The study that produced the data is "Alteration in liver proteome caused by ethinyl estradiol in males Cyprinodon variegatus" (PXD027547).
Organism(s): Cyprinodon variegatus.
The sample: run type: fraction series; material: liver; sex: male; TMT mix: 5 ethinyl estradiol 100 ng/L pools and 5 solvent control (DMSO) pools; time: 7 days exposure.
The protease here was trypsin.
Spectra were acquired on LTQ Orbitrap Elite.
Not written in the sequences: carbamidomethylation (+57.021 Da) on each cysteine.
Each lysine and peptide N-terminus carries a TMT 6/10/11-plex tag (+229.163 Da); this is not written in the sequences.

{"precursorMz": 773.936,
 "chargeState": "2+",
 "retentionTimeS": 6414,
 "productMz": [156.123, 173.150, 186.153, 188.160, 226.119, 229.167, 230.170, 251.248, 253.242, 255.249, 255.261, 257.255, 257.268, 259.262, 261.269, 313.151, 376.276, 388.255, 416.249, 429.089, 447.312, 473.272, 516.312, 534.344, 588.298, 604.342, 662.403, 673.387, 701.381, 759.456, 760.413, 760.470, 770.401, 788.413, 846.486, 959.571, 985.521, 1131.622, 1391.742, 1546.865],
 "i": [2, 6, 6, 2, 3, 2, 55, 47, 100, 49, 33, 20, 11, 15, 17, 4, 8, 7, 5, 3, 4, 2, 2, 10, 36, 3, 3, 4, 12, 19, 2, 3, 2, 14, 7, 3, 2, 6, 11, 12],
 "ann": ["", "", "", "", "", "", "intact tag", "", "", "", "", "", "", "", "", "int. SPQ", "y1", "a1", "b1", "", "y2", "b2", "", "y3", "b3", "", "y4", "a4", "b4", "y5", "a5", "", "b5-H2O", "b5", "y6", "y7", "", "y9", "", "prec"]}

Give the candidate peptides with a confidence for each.
WGDLSPQSAK [99%]

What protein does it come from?
Hemoglobin subunit alpha-B-like (A0A3Q2FW46), residues 47 to 56.

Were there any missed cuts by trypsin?
No missed cleavages.

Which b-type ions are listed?
b1, b2, b3, b4 and b5.

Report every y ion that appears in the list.
y1, y2, y3, y4, y5, y6, y7 and y9.